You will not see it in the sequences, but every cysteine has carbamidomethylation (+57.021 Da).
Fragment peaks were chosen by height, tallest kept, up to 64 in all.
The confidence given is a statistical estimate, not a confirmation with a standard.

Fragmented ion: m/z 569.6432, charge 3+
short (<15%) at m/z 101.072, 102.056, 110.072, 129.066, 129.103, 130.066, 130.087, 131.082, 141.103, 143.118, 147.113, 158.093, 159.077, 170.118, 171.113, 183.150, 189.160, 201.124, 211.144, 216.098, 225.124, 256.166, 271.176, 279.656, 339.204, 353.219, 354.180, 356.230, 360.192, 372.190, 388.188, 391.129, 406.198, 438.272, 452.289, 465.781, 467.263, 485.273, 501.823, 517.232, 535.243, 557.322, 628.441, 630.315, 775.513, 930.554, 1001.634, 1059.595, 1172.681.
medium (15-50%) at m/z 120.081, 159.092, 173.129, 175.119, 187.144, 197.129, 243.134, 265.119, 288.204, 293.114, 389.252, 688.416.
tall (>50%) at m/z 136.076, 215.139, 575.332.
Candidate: EIYELEK(+114.04)LWTLR
Match confidence: secure, 99%
Modified residues: a diglycine remnant of ubiquitin on K7
Calculated mass: 1705.9039 Da
Precursor mass error: +2.3 ppm
Backbone bonds with an ion: 10 of 11
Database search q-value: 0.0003
Protein: Mitochondrial assembly of ribosomal large subunit protein 1 (MALSU1, Q96EH3)
Organism: Homo sapiens
Neutral mass: 1705.908 Da
Residues the ladder does not order: E1-I2
Fragment ions: 136.076 = imm Y; 575.332 = y4; 215.139 = a2; 389.252 = y3; 293.114 = int. YE; 175.119 = y1; 688.416 = y5; 159.092 = imm W; 265.119 = int. YE-CO; 243.134 = b2; 288.204 = y2; 517.232 = b4-H2O; 388.188 = b3-H2O; 102.056 = a1; 485.273 = int. LEK(+114.04); 930.554 = y6; 225.124 = b2-H2O; 406.198 = b3; 1059.595 = y7; 279.656 = y4-NH3^2; 372.190 = int. EK(+114.04); 356.230 = int. K(+114.04)L; 271.176 = y2-NH3; 467.263 = int. LEK(+114.04)-H2O; 1172.681 = y8; 630.315 = b5-H2O; 158.093 = y1-NH3; 465.781 = y6^2; 557.322 = y4-H2O; 535.243 = b4; 354.180 = int. EK(+114.04)-H2O

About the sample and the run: The sample originates from Homo sapiens. Sample conditions: strain: U2OS; material: cells; treatment: MG132 (proteasome inhibitor); dose: 10 µM; time: 4 h; medium: DMEM with 10% fetal bovine serum; extract: diGly (K-ε-GG) antibody enrichment; fraction: pool P2. Digest: trypsin. Note that the data were acquired on Q Exactive with HCD fragmentation.